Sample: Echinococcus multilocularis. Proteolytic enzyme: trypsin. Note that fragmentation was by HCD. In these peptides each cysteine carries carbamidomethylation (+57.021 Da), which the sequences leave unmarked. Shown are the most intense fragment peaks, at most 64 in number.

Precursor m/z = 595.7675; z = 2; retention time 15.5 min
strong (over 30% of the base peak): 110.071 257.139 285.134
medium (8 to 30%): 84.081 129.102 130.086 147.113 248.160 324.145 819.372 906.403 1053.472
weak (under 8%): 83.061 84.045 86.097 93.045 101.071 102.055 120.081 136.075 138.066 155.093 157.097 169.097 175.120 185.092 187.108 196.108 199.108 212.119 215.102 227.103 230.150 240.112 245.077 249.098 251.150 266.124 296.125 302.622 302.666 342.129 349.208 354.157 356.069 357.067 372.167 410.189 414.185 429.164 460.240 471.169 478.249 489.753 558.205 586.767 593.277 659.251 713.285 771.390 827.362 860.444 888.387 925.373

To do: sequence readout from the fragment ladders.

Taking the precursor at m/z 595.7675 with its charge of 2+, we get a neutral mass of 1189.520 Da.

Take water plus a proton (19.018) as the start and read the y series from the C-terminus:
y1 147.113: +128.095 = K
y2 248.160: +101.047 = T
y3 349.208: +101.048 = T
y4 478.249: +129.041 = E
y5 593.277: +115.028 = D
y7 819.372: +226.095 = possibly E + P
y8 906.403: +87.031 = S
y9 1053.472: +147.069 = F
Delta mass, final y ion to intact peptide (MH+): 137.06 = H

b ladder, starting at 1.007 for a proton, read from the N-terminus:
b2 285.134: +284.127 = possibly F + H
b3 372.167: +87.033 = S
b ion 713.285: +341.118 = a gap that this step does not resolve

Combined: HFS[226.095]DETTK. These steps give only the mass of each gap.

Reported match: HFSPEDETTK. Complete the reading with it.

226.095 = PE (calculated 226.095)
Calculated mass 1189.525 Da; observed 1189.520 Da.

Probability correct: 0.99
Interpreted peaks: 147.11 (y1), 248.16 (y2), 349.21 (y3), 478.25 (y4), 593.28 (y5), 819.37 (y7), 410.19 (y7^2+), 906.40 (y8), 1053.47 (y9), 285.13 (b2), 372.17 (b3), 713.29 (b6), 129.10 (y1-H2O), 130.09 (y1-NH3), 230.15 (y2-H2O), 460.24 (y4-H2O), 888.39 (y8-H2O), 354.16 (b3-H2O), 925.37 (b8-H2O), 257.14 (a2), 586.77 (p-H2O^2+), 157.10 (int. SP-CO), 185.09 (int. SP), 199.11 (int. PE-CO), 227.10 (int. PE), 245.08 (int. ED), 342.13 (int. PED), 429.16 (int. SPED), 471.17 (int. PEDE), 84.05 (immonium E-H2O), 84.08 (immonium K-NH3), 102.06 (immonium E), 110.07 (immonium H), 120.08 (immonium F)